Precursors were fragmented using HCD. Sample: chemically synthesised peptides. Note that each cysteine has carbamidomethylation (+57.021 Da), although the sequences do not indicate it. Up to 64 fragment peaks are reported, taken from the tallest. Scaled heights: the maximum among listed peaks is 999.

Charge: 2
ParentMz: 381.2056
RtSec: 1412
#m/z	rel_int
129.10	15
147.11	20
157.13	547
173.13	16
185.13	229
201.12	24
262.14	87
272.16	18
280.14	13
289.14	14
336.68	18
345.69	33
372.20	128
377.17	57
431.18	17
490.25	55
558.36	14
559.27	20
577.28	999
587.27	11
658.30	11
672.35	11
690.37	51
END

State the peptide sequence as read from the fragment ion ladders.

The precursor has m/z 381.2056 and charge 2+, which gives a neutral mass of 760.397 Da.

y ions in order from the C-terminus, measured from water plus a proton (19.018):
y1 147.11: +128.09 = K
y2 262.14: +115.03 = D
y3 377.17: +115.03 = D
y4 490.25: +113.08 = L/I
y5 577.28: +87.03 = S
y6 690.37: +113.09 = L/I
The last y ion falls 71.03 short of MH+, which corresponds to A

The b ions, taken from the N-terminus, build up from a proton (1.007):
b2 185.13: +184.12 = a gap, perhaps A + L/I
b3 272.16: +87.03 = S

matched_peptide = ALSLDDK; calculated_mass = 760.397 Da. The masses do not tell L from I, so that choice is not read from the ladders.

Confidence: very strong
Fragment matches: 129.10 -> y1-H2O; 147.11 -> y1; 157.13 -> a2; 173.13 -> int(LS-CO); 185.13 -> b2; 201.12 -> int(LS); 262.14 -> y2; 272.16 -> b3; 280.14 -> y5-H2O(2+); 289.14 -> y5(2+); 336.68 -> y6-H2O(2+); 345.69 -> y6(2+); 372.20 -> precursor-H2O(2+); 377.17 -> y3; 431.18 -> int(SLDD); 490.25 -> y4; 559.27 -> y5-H2O; 577.28 -> y5; 672.35 -> y6-H2O; 690.37 -> y6